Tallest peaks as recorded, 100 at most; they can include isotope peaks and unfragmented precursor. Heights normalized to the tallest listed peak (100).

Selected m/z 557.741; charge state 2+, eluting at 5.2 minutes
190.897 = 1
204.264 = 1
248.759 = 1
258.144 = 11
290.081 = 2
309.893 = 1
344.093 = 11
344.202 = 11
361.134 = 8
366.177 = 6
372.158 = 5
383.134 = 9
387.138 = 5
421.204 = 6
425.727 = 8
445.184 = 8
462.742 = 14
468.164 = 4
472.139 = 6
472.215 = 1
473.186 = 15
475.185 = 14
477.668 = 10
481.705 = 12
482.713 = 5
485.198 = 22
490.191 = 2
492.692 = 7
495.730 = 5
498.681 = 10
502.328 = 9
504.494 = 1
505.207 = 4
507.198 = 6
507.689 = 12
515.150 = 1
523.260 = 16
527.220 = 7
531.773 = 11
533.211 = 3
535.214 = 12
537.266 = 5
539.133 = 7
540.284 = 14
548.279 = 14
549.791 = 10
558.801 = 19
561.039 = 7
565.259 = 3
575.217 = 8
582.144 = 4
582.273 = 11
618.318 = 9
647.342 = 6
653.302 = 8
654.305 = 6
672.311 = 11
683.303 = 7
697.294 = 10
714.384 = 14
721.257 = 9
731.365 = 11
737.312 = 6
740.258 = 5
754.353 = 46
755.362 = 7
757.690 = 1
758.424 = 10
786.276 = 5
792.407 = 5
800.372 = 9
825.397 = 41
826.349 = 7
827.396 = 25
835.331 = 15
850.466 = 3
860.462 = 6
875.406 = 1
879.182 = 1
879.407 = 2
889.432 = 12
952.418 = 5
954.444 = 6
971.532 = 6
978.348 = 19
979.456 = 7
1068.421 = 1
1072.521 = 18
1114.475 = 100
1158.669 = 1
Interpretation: C(+57.02)EATAFC(+57.02)QK
ID confidence: very high
Modifications: carbamidomethylation on C1 and carbamidomethylation on C7; Formula: C45H71N13O16S2; Theoretical neutral mass: 1113.4583 Da; Matched intensity: 28%; Bond coverage: 5 of 8; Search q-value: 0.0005; Protein: Small cysteine rich protein (AM587_10017164, W2N7I4); Observed mass: 1113.467 Da; Residues whose order the peaks leave open: F6-K9
Explained peaks: 582.273 y4, 653.302 y5 +A, 754.353 y6 +T, 825.397 y7 +A, 954.444 y8 +E, 290.081 b2 +C(+57.02)E, 533.211 b5 +ATA, 258.144 y2-NH3, 505.207 a5, 1114.475 prec, 654.305 y5 13C, 755.362 y6 13C

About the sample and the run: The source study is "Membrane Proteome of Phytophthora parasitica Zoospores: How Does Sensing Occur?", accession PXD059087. The sample derives from Phytophthora nicotianae. Conditions of this sample: material: zoospore flagella membrane fraction; time: zoospore stage; medium: V8 liquid medium, then 2% water agar for 7 days, zoospores released in water; extract: membrane-enriched (Mem-PER), SDS-PAGE gel band in-gel tryptic digest. Enzymatic digestion was performed using trypsin. Instrument for these spectra: timsTOF Pro.